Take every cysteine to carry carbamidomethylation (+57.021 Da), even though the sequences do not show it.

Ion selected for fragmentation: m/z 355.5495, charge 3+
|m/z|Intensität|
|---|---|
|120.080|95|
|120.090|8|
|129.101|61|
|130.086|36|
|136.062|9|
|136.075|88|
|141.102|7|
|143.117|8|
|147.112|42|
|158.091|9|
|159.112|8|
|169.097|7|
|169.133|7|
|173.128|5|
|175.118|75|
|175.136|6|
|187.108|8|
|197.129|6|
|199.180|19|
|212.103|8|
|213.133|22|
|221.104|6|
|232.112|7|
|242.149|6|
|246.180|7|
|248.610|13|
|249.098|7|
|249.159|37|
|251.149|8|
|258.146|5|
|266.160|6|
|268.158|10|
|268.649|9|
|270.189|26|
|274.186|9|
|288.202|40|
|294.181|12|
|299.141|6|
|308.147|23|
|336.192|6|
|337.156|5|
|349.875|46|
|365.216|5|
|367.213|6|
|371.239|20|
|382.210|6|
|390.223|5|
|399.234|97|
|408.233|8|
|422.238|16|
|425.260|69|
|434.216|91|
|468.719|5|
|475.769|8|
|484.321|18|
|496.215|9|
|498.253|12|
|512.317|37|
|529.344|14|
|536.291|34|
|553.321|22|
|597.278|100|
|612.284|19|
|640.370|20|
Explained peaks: y1 at 175.118, y2 at 288.202, y3 at 425.260, y3²⁺ at 213.133, y4 at 553.321, b2 at 270.189, b3 at 399.234, b4 at 512.317, b5 at 640.370, y1-NH3 at 158.091, y3-NH3 at 408.233, y4-NH3 at 536.291, y4-NH3²⁺ at 268.649, b3-NH3 at 382.210, a3 at 371.239, a4 at 484.321, precursor-NH3³⁺ at 349.875
Call: RLEIQHIR (near certain, 99%)
Calculated monoisotopic mass: 1063.6251 Da | Matched intensity: 38% | Bond coverage: 6 of 7 | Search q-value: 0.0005 | From protein: WD_REPEATS_REGION domain-containing protein (rbc-2, Q9BL05) | Position in protein: 216-223 | Taxon: Caenorhabditis elegans | Observed mass: 1063.627 Da

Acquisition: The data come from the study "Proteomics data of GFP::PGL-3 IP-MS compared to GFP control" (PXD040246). The sample was prepared from Caenorhabditis elegans. The sample: material: embryos; treatment: heat stress (26 °C); extract: GFP-Trap immunoprecipitation. Enzymatic digestion was performed using trypsin. MS/MS on Orbitrap Exploris 480, fragmentation by HCD.